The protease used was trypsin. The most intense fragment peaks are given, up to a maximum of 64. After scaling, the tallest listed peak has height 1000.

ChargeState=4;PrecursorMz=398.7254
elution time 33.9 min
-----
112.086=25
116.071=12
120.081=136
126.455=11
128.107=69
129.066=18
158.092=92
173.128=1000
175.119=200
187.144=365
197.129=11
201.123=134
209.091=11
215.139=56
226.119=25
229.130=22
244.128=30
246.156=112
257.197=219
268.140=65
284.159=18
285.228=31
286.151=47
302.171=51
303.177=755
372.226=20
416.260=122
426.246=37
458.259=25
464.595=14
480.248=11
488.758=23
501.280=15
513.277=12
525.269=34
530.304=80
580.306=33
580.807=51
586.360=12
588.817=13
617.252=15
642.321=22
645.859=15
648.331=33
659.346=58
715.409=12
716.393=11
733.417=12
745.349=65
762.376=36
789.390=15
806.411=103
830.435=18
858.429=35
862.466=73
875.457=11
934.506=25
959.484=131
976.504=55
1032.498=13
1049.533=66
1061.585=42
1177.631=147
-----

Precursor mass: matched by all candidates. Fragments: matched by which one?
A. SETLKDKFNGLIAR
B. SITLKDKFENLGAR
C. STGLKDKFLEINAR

SITLKDKFENLGAR, choice B. Matches among the b and y ions: 2 for A, 16 for B and 4 for C.

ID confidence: very high
Peak identities:
immonium R-NH3	112.086
immonium F	120.081
int. GA	129.066
y1-NH3	158.092
a2	173.128
y1	175.119
int. IT-CO	187.144
int. IT-H2O	197.129
b2	201.123
int. IT	215.139
y2-NH3	229.130
int. KD	244.128
y2	246.156
b3-H2O	284.159
y3-NH3	286.151
b3	302.171
y3	303.177
int. KDK	372.226
y4	416.260
int. TLKD	458.259
y12³⁺	464.595
y5-NH3	513.277
y9²⁺	525.269
y5	530.304
b10-NH3²⁺	580.306
y10-NH3²⁺	580.807
b10²⁺	588.817
y6-NH3	642.321
y11²⁺	645.859
y6	659.346
y7-NH3	789.390
y7	806.411
y8	934.506
y9	1049.533
y10	1177.631